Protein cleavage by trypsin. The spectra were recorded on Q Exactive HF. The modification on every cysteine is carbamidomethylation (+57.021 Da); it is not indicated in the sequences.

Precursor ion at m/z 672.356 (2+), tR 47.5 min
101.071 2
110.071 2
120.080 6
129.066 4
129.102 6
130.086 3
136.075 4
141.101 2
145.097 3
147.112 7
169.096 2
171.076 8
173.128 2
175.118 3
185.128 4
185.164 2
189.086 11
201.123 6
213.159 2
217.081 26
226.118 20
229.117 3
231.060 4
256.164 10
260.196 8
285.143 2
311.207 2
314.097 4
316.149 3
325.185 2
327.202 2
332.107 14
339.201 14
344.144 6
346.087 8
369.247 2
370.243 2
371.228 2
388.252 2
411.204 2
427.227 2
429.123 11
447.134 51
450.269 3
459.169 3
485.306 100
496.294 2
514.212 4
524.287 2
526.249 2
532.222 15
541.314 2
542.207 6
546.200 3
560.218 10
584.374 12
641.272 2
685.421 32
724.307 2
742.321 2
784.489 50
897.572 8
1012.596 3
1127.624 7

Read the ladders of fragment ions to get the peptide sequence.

The precursor ion (m/z 672.356, charge 2+) has a neutral mass of 1342.697 Da.

y ladder from the C-terminus, baseline water + proton = 19.018:
y1 147.112: +128.094 = K
y2 260.196: +113.084 = L/I
y3 388.252: +128.056 = Q
y4 485.306: +97.054 = P
y5 584.374: +99.068 = V
y6 685.421: +101.047 = T
y7 784.489: +99.068 = V
y8 897.572: +113.083 = L/I
y9 1012.596: +115.024 = D
y10 1127.624: +115.028 = D
Last y ion to whole peptide (MH+): 216.08 = a gap that could be D + T, or E + S

The b series goes from the N-terminus, and its starting value is a proton (1.007):
b2 217.081: +216.074 = a gap that could be D + T, or E + S
b3 332.107: +115.026 = D
b4 447.134: +115.027 = D
b5 560.218: +113.084 = L/I

Reading, N- to C-terminus: [216.074 Da]DDLVTVPQLK (unresolved stretches are given as masses). Mass does not tell L from I, so L stands for either.

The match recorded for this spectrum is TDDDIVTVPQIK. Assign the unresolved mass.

TD accounts for the 216.074 gap (calc. 216.075).
Its calculated mass is 1342.698 Da, and the precursor gives 1342.697.

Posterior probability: 99%
Marked peaks: y4 at 485.31, b4 at 447.13, y7 at 784.49, y6 at 685.42, b2 at 217.08, int(PQ) at 226.12, a5 at 532.22, int(PQI) at 339.20, b3 at 332.11, y5 at 584.37, a2 at 189.09, b4-H2O at 429.12, b5 at 560.22, y8 at 897.57, y2 at 260.20, int(DDD) at 346.09, y10 at 1127.62, y1 at 147.11, b5-H2O at 542.21, int(DDI) at 344.14, y1-H2O at 129.10, int(VT) at 201.12, int(DD) at 231.06, b3-H2O at 314.10, y9 at 1012.60, int(DDDI) at 459.17, y1-NH3 at 130.09, int(DI) at 229.12, b6-H2O at 641.27, b7-H2O at 742.32, Q immonium at 101.07, int(IV-CO) at 185.16, int(VPQ) at 325.19, y3-NH3 at 371.23, y3 at 388.25, int(VT-CO) at 173.13, y3-H2O at 370.24, int(IV) at 213.16